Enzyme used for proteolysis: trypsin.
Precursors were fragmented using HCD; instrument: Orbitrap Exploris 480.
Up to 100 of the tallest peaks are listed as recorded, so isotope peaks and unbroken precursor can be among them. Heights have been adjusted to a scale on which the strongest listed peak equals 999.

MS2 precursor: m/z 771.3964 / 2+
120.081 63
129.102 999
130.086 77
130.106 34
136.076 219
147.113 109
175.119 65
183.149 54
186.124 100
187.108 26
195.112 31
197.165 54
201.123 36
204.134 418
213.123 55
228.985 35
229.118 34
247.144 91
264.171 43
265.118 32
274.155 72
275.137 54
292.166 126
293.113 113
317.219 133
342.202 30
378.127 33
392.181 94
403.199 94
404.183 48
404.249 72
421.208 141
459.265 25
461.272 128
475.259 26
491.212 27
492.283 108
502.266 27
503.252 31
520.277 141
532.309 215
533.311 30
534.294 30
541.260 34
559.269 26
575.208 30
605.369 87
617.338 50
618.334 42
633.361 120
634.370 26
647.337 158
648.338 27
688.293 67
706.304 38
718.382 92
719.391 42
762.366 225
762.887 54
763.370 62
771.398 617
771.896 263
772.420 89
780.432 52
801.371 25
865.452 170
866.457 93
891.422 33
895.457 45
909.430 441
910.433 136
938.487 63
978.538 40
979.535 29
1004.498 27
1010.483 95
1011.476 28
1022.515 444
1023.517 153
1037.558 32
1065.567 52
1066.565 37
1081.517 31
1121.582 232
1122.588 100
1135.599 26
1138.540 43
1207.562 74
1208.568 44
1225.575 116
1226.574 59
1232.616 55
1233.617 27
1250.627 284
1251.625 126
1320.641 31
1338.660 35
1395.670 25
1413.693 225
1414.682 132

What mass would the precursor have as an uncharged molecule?
Mass (neutral) 1540.778 Da, computed as (m/z − 1.00728) × 2.

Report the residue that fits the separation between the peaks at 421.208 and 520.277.
The gap equals 99.069 and corresponds to valine (V), which has a residue mass of 99.068.

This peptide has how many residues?
Peptide length = 14 residues.

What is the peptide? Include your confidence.
KYEVLFDDAGSIGK
Estimated probability: 99%

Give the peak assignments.
120.081: immonium F
129.102: y1-H2O
130.086: y1-NH3
130.106: y1-H2O iso1
136.076: immonium Y
147.113: y1
186.124: y2-H2O
187.108: y2-NH3
201.123: internal SI
204.134: y2
229.118: internal EV
264.171: a2
265.118: internal YE-CO
274.155: b2-H2O
275.137: b2-NH3
292.166: b2
293.113: internal YE
317.219: y3
342.202: internal EVL
378.127: internal FDD
392.181: internal YEV
403.199: b3-H2O
404.183: b3-NH3
404.249: y4
421.208: b3
461.272: y5
475.259: internal VLFD
491.212: internal LFDD
492.283: a4
502.266: b4-H2O
503.252: b4-NH3
520.277: b4
532.309: y6
533.311: y6 iso1
541.260: b9++
605.369: a5
633.361: b5
634.370: b5 iso1
647.337: y7
648.338: y7 iso1
762.366: y8
762.887: precursor-NH3++
763.370: y8 iso1
771.398: precursor++
771.896: precursor++ iso1
780.432: b6
891.422: y9-H2O
895.457: b7
909.430: y9
910.433: y9 iso1
1004.498: y10-H2O
1010.483: b8
1022.515: y10
1023.517: y10 iso1
1081.517: b9
1121.582: y11
1122.588: y11 iso1
1138.540: b10
1207.562: b11-H2O
1208.568: b11-H2O iso1
1225.575: b11
1226.574: b11 iso1
1232.616: y12-H2O
1233.617: y12-H2O iso1
1250.627: y12
1251.625: y12 iso1
1320.641: b12-H2O
1338.660: b12
1395.670: b13
1413.693: y13

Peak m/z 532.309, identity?
The ion observed at m/z 532.309 is y6. It represents the last 6 residues (AGSIGK), charge 1+.

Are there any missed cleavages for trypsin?
1 missed: after K1.